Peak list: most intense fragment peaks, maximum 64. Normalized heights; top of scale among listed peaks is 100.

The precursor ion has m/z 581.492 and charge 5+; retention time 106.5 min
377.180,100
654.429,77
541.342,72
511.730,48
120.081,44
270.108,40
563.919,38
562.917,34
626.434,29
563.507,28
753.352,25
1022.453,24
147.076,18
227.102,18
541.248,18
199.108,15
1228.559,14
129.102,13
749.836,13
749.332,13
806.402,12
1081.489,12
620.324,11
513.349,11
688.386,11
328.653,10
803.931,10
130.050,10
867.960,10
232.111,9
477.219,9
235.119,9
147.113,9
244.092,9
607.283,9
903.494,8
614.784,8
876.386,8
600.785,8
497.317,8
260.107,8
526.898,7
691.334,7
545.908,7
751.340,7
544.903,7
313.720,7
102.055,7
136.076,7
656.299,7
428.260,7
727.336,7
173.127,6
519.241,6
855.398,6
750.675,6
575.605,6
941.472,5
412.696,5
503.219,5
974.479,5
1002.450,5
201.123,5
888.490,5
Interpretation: VRATLLPEAGRSPEEAGFPGDPHEDKQ
Reliability: 0.90
PTMs: none; From protein: Proline-rich protein 15 (PRR15, Q8IV56); Location: 103-129; Order taken from the database: V1-T4, P7-E15, A16-G17, P19-D21, E24-K26
Peak identities:
y_1: 147.08
y_4: 519.24
y_5: 656.30
y_5++: 328.65
y_6: 753.35
y_6++: 377.18
y_9: 1022.45
y_9++: 511.73
y_21+++: 750.68
b_4: 428.26
b_5: 541.34
b_6: 654.43
b_15++: 803.93
b_17++: 867.96
y_1-NH3: 130.05
y_9-NH3++: 503.22
b_2-NH3++: 120.08
a_5: 513.35
a_6: 626.43
int PE-CO: 199.11
int PE: 227.10
int PH: 235.12
int PGD: 270.11
int PHEDK: 607.28
imm(E): 102.06

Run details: The sample under study is from Homo sapiens. Sample details: material: colorectal tissue, microdissected cells (FFPE); clinical group: adenoma. Dissociation method: HCD.